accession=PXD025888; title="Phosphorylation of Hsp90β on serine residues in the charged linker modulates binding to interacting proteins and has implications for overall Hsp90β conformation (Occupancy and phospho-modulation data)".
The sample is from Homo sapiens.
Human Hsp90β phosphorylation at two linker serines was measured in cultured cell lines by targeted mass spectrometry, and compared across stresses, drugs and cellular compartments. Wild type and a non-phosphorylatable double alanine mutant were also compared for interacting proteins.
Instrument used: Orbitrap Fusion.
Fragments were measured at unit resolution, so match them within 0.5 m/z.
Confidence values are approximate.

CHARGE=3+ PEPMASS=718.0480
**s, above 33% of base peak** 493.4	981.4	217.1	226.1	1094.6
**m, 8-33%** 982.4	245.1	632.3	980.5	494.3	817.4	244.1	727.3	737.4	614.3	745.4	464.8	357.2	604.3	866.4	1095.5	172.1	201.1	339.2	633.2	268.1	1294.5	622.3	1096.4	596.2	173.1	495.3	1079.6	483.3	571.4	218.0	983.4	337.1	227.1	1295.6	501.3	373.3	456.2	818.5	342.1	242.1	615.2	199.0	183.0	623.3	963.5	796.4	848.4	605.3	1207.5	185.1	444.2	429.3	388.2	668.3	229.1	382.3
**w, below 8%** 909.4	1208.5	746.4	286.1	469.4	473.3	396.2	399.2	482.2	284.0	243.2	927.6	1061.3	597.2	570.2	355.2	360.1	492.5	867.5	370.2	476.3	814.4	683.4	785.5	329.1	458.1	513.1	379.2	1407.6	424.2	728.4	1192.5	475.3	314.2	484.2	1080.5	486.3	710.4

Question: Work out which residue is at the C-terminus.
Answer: Lysine, i.e. K.

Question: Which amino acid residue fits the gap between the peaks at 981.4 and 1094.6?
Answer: It works out to 113.2, which fits leucine or isoleucine (L/I) (residue mass 113.1).

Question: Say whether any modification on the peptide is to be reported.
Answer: Yes, the following: a heavy SILAC label on K20.

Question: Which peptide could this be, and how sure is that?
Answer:
#1 MITSAAGIISLLDEDEPQLK(+8.01) 0.99

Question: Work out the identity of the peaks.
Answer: 217.1 [a2], 245.1 [b2], 268.1 [y2], 379.2 [y3-NH3], 396.2 [y3], 473.3 [b10++], 475.3 [y4-H2O], 486.3 [b5-H2O], 493.4 [y4], 494.3 [y4 M+1], 614.3 [b7-H2O], 615.2 [b7-H2O M+1], 622.3 [y5], 632.3 [b7], 633.2 [b7 M+1], 727.3 [b8-H2O], 728.4 [b8-H2O M+1], 737.4 [y6], 745.4 [b8], 746.4 [b8 M+1], 848.4 [y7-H2O], 866.4 [y7], 867.5 [y7 M+1], 981.4 [y8], 982.4 [y8 M+1], 1094.6 [y9], 1095.5 [y9 M+1], 1207.5 [y10], 1208.5 [y10 M+1], 1294.5 [y11], 1295.6 [y11 M+1]

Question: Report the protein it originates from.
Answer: 26S proteasome non-ATPase regulatory subunit 1 (PSMD1, Q99460), residues 1 to 20.